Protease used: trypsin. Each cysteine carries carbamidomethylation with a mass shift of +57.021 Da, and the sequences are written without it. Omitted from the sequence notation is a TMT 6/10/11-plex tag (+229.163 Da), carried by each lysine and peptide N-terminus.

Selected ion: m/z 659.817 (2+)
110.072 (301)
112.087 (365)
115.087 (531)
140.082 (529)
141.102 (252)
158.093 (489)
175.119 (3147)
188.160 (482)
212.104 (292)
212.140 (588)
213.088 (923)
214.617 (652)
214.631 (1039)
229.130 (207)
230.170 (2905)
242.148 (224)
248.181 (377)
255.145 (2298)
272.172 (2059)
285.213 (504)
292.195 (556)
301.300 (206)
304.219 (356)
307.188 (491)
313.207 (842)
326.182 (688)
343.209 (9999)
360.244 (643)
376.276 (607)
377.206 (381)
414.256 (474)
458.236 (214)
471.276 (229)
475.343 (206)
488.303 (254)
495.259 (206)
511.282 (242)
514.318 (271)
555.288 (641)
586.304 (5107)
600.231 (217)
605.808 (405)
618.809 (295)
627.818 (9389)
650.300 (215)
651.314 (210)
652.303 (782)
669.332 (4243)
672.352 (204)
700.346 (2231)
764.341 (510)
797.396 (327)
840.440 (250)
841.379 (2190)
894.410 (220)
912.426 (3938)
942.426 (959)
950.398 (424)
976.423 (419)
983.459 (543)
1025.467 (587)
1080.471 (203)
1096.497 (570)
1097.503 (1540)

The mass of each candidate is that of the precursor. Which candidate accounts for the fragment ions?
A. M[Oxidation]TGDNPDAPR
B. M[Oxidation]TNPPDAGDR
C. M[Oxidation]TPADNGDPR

Answer: A
Matched b and y ions: 12 for A, 4 for B and 5 for C.

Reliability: high, 99%
Peak assignments:
mz,ion
343.21,y3
627.82,precursor-CH4SO++
586.30,b4-CH4SO
669.33,y6
912.43,b7-CH4SO
175.12,y1
230.17,intact tag
255.15,y2-NH3
700.35,b5-CH4SO
841.38,y8
272.17,y2
942.43,y9
213.09,int(PD)
652.30,y6-NH3
326.18,y3-NH3
555.29,y5
983.46,b8-CH4SO
764.34,b5
158.09,y1-NH3
414.26,b2-CH4SO
976.42,b7
377.21,b1
112.09,R-NH3 immonium
797.40,b6-CH4SO
212.10,int(NP)
471.28,b3-CH4SO
650.30,b4
458.24,y4